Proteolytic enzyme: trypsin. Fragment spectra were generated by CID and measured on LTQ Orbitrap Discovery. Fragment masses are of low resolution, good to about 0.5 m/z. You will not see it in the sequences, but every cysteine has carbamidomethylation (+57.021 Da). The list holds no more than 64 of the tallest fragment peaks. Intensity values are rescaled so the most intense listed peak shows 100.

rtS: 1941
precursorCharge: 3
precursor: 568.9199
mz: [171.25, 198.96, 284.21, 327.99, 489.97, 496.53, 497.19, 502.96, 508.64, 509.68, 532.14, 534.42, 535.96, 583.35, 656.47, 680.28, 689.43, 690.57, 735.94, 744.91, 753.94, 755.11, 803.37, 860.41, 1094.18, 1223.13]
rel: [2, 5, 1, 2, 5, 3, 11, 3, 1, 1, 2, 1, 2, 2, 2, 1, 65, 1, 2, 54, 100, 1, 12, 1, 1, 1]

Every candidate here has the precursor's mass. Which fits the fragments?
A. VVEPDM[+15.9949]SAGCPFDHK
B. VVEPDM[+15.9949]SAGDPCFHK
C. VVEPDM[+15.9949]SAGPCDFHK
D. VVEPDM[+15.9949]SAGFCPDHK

Option D: VVEPDM[+15.9949]SAGFCPDHK. Series b and y, matched ions: 9 for A, 9 for B, 9 for C and 11 for D.

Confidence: secure
Peaks accounted for:
ion	m/z
y2	284.21
y5	656.47
y7	860.41
y10^2	583.35
y12^2	689.43
y13^2	753.94
y13^3	502.96
y14^3	535.96
b2	198.96
b3	327.99
y13-H2O^2	744.91
y13-H2O^3	497.19
y6 or y14^2	803.37